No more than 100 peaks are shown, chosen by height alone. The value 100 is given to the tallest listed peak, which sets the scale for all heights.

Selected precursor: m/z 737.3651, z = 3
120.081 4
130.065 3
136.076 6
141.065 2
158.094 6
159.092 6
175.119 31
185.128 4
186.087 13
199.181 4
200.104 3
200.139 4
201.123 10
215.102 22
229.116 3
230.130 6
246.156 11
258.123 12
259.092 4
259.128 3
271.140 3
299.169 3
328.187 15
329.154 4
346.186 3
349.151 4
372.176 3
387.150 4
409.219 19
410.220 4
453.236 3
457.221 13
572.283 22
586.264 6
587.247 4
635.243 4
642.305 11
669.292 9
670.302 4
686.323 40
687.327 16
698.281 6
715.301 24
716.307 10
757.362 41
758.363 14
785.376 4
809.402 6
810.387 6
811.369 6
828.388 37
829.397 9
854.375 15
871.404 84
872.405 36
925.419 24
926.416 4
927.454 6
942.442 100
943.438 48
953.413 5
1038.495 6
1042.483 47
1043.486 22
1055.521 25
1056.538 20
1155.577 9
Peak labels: 175.119 y1 +R, 246.156 y2 +A, 409.219 y3 +Y, 572.283 y4 +Y, 686.323 y5 +N, 757.362 y6 +A, 871.404 y7 +N, 942.442 y8 +A, 1055.521 y9 +I, 258.123 b2 +WA, 457.221 b4 +AQ, 586.264 b5 +E, 715.301 b6 +E, 828.388 b7 +I, 927.454 b8 +V, 1042.483 b9 +D, 1155.577 b10 +L, 158.094 y1-NH3, 669.292 y5-NH3, 854.375 y7-NH3, 925.419 y8-NH3, 1038.495 y9-NH3, 698.281 b6-NH3, 810.387 b7-H2O, 811.369 b7-NH3, 230.130 a2, 185.128 internal-IA, 186.087 internal-AN, 200.104 internal-AQ, 201.123 internal-DL-CO, 215.102 internal-VD, 229.116 internal-DL, 259.092 internal-EE, 271.140 internal-AAQ, 299.169 internal-IAN, 328.187 internal-IVD, 349.151 internal-ANY, 372.176 internal-EEI, 387.150 internal-QEE, 136.076 immonium Y, 159.092 immonium W, 259.128 b2 13C, 410.220 y3 13C, 670.302 y5-NH3 13C, 687.327 y5 13C, 716.307 b6 13C, 758.363 y6 13C, 829.397 b7 13C, 872.405 y7 13C, 926.416 y8-NH3 13C, 943.438 y8 13C, 1043.486 b9 13C, 1056.538 y9 13C
Putative peptide: WAAQEEIVDLIANANYYAR
Reliability: 0.99
Molecular formula: C100H148N26O31
Calculated mass: 2209.0804 Da
Mass error: -3.1 ppm
Matched intensity: 94%
Bond coverage: 16 of 18
Protein match: Putative succinate-semialdehyde dehydrogenase [NADP(+)] 2 (gabD2, P9WNX7)
Observed mass: 2209.073 Da

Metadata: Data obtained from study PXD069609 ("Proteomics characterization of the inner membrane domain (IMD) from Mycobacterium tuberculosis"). Sample organism: Mycobacterium tuberculosis TBR27. The sample: material: inner membrane domain fraction; medium: Middlebrook 7H9 with OADC. The peptides come from proteins digested with trypsin. Measured on Q Exactive.